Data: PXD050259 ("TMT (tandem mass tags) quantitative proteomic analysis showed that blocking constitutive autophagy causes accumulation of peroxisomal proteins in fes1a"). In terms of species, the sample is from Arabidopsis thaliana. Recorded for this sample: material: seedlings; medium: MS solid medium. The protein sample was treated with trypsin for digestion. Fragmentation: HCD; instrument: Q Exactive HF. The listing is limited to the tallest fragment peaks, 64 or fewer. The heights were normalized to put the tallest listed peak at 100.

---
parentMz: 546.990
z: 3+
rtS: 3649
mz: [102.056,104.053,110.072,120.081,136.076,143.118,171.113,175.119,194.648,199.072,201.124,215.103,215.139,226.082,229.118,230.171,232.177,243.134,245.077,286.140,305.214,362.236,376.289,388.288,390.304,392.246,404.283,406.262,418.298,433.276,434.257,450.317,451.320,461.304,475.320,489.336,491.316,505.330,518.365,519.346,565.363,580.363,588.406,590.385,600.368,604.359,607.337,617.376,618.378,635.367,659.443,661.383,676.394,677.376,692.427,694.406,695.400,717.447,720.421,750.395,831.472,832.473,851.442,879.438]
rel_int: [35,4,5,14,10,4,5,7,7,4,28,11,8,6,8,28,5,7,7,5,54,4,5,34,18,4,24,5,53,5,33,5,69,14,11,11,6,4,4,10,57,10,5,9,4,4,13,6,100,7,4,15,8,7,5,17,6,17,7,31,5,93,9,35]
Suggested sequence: (tmtpro)-IEAVDLENK(tmtpro) (prob. 0.98)
Bonds covered: 7 of 8
Observed mass: 1637.948 Da
Peaks accounted for:
451.320 → y1
565.363 → y2
694.406 → y3
418.298 → b1
618.378 → b3
717.447 → b4
832.473 → b5
676.394 → y3-H2O
677.376 → y3-NH3
600.368 → b3-H2O
390.304 → a1
519.346 → a2
590.385 → a3
143.118 → internal AV-CO
171.113 → internal AV
201.124 → internal DL-CO
215.103 → internal VD
215.139 → internal LE-CO
229.118 → internal DL
243.134 → internal LE
286.140 → internal AVD
102.056 → E immonium
305.214 → whole tag